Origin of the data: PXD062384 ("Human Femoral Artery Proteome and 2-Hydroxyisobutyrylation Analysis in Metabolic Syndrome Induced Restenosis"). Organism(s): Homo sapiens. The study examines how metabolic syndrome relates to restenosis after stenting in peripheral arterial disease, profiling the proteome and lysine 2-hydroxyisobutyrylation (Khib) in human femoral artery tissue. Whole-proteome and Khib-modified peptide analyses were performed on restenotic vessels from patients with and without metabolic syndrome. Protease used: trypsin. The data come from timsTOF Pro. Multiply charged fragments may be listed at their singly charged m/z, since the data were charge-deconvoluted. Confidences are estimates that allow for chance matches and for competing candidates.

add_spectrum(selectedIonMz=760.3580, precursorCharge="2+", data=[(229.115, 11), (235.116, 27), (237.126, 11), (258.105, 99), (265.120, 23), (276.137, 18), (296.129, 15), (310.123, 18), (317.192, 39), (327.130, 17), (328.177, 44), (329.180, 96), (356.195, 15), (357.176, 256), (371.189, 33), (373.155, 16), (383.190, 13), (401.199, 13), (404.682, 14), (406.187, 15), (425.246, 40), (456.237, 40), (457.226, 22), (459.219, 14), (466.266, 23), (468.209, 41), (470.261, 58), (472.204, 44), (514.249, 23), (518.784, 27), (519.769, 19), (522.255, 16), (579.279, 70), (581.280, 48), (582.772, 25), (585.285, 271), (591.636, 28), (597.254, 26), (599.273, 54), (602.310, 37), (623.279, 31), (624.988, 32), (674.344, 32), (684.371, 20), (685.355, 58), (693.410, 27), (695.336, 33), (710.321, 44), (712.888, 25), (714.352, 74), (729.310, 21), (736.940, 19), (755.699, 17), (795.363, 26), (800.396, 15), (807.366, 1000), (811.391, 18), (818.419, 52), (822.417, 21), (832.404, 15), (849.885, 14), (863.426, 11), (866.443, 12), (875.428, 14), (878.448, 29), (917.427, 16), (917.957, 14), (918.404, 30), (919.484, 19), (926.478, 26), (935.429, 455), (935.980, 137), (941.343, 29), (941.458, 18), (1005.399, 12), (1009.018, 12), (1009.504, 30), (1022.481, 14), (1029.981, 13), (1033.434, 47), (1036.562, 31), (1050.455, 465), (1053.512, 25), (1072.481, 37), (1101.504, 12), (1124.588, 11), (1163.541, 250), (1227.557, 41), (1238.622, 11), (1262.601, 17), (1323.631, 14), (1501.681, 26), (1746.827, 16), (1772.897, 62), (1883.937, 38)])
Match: AGEVIN[+0.9840]QPMMMAAR
P(correct): 99%
Other contenders: none found
Modifications: deamidation on N6
Molecular formula: C62H106N18O20S3
Theoretical neutral mass: 1518.6993 Da
Mass error: +1.4 ppm
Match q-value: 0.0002
From protein: Vinculin (VCL, P18206)
Species: Homo sapiens
Order not shown by the fragments: A1-E3, A12-R14
Fragment matches: {"y3": 317.192, "y5": 579.279, "y6": 710.321, "y7": 807.366, "y8": 935.429, "y8++": 468.209, "y9": 1050.455, "y10": 1163.541, "y11": 1262.601, "b3": 258.105, "b4": 357.176, "b5": 470.261, "b6": 585.285, "b9": 941.458, "b10": 1072.481, "y8-NH3": 918.404, "y9-NH3": 1033.434, "b7-H2O": 695.336, "a4": 329.180, "internal EVIN[+0.9840]": 457.226}